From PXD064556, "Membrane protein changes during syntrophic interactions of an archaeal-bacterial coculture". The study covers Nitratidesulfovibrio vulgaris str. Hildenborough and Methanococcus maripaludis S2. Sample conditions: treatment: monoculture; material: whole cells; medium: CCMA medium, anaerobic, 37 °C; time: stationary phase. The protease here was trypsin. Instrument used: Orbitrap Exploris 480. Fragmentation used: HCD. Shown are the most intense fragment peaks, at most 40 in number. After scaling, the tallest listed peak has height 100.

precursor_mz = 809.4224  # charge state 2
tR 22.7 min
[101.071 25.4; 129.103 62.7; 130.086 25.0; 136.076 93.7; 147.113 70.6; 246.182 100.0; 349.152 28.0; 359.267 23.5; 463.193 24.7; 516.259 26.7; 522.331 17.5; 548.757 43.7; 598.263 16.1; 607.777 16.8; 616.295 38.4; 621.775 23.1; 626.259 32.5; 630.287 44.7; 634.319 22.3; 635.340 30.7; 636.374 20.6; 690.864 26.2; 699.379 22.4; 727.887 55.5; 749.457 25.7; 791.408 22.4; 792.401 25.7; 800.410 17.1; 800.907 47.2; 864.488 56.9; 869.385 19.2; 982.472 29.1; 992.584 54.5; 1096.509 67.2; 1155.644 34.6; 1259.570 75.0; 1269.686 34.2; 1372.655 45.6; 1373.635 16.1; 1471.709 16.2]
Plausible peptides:
1. YGQNYKDINYIVK	99%
Modified residues: none
Calculated mass: 1616.8199 Da
Precursor error: +6.4 ppm
Matched intensity: 89%
Backbone bonds with an ion: 12 of 12
Protein match: fructose-bisphosphate aldolase (MMP0293, Q6M0H7)
Fragment ions: y(1) +K (147.113), y(2) +V (246.182), y(3) +I (359.267), y(4) +Y (522.331), y(5) +N (636.374), y(6) +I (749.457), y(7) +D (864.488), y(8) +K (992.584), y(9) +Y (1155.644), y(10) +N (1269.686), y(10)(2+) (635.340), y(11)(2+) +Q (699.379), y(12)(2+) +G (727.887), b(3) +YGQ (349.152), b(4) +N (463.193), b(5) +Y (626.259), b(7) +KD (869.385), b(8) +I (982.472), b(9) +N (1096.509), b(9)(2+) (548.757), b(10) +Y (1259.570), b(10)(2+) (630.287), b(11) +I (1372.655), b(12) +V (1471.709), y(1)-H2O (129.103), y(1)-NH3 (130.086), y(11)-NH3(2+) (690.864), b(10)-NH3(2+) (621.775), a(5) (598.263), precursor-H2O(2+) (800.410), precursor-NH3(2+) (800.907), immonium Q (101.071), immonium Y (136.076)